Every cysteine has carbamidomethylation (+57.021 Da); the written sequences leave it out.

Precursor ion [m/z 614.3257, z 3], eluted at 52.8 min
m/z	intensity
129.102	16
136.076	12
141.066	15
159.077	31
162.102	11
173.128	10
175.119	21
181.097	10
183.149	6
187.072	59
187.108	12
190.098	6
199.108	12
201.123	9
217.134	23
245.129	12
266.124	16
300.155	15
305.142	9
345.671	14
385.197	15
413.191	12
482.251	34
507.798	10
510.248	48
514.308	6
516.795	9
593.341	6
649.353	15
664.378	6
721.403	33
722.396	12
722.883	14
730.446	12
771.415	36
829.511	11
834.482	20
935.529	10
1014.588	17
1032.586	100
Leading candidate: GELPFAGHPTIGAAAYLR
Estimated confidence: 0.99
Modified residues: none; Formula: C85H129N23O23; Theoretical neutral mass: 1839.9632 Da; Error: -4.3 ppm; Bond coverage: 11 of 17; Precursor neutral mass: 1839.955 Da; Stretches of unproven order: G1-E2, A6-H8, A14-L17
Marked peaks:
m/z 136.076: imm Y
m/z 159.077: a2
m/z 175.119: y1
m/z 181.097: int PT-H2O
m/z 187.072: b2
m/z 199.108: int PT
m/z 217.134: int PF-CO
m/z 245.129: int PF
m/z 266.124: int AGH
m/z 300.155: b3
m/z 413.191: int FAGH
m/z 510.248: int PFAGH
m/z 516.795: y10++
m/z 593.341: y5
m/z 649.353: y13++
m/z 664.378: y6
m/z 721.403: y7
m/z 722.883: y14++
m/z 771.415: y15++
m/z 834.482: y8
m/z 935.529: y9
m/z 1032.586: y10

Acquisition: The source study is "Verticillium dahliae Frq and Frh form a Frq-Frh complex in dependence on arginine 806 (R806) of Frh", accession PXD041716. The sample was prepared from Verticillium dahliae JR2. Mycelia grown 2 days in simulated xylem medium in light; GFP-trap pull-down; chloroform-methanol extraction; trypsin digestion with RapiGest; StageTip cleanup; LC-MS/MS on Q Exactive HF (HCD); MaxQuant/Perseus label-free analysis. Conditions of this sample: strain: JR2; material: mycelium; medium: simulated xylem medium (liquid); time: 2 days. The digest was prepared with trypsin. Which instrument and fragmentation? Q Exactive HF and HCD.